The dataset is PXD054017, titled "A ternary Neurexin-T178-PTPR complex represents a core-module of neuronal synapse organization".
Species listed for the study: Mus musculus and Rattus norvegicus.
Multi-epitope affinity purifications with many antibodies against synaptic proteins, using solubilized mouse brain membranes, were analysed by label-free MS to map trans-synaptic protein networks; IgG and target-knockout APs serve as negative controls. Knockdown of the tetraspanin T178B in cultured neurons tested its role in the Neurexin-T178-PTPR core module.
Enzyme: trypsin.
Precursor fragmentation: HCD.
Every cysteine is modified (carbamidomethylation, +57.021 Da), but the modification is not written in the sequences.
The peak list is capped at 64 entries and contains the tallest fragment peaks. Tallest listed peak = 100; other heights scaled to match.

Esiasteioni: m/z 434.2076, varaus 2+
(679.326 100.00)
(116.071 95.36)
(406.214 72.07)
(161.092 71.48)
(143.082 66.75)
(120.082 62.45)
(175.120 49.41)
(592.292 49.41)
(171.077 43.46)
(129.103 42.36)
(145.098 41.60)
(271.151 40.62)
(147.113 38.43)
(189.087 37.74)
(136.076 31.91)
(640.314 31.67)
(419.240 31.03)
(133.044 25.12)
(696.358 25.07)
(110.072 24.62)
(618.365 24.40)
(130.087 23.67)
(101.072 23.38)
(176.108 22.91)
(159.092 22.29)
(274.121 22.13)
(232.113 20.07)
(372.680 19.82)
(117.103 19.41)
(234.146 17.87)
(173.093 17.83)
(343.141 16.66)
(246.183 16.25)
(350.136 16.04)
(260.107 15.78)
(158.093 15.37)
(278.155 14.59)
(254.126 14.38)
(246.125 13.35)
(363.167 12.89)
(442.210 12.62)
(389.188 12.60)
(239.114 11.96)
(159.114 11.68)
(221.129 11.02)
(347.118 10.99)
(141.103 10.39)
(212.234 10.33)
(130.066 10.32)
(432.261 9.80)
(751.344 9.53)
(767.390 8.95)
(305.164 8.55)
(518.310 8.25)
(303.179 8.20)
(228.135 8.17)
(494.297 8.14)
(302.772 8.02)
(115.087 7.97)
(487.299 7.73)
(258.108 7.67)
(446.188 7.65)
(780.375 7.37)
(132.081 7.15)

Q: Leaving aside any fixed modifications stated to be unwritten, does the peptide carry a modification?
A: None.

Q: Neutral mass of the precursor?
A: 866.401 Da, where the mass equals 2 times (m/z − 1.00728).

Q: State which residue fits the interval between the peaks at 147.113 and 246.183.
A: It works out to 99.070, which fits valine (V) (residue mass 99.068).

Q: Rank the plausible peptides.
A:
- STSWCVK, almost certain

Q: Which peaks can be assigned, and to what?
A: 147.113 -> y(1) +K, 246.183 -> y(2) +V, 406.214 -> y(3) +C, 592.292 -> y(4) +W, 679.326 -> y(5) +S, 780.375 -> y(6) +T, 189.087 -> b(2) +ST, 129.103 -> y(1)-18, 130.087 -> y(1)-17, 389.188 -> y(3)-17, 171.077 -> b(2)-18, 258.108 -> b(3)-18, 161.092 -> a(2), 446.188 -> WCV internal, 133.044 -> imm(C(cam)), 159.092 -> imm(W)

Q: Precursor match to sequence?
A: Using the theoretical m/z of 434.2051, one obtains an error of +5.8 ppm.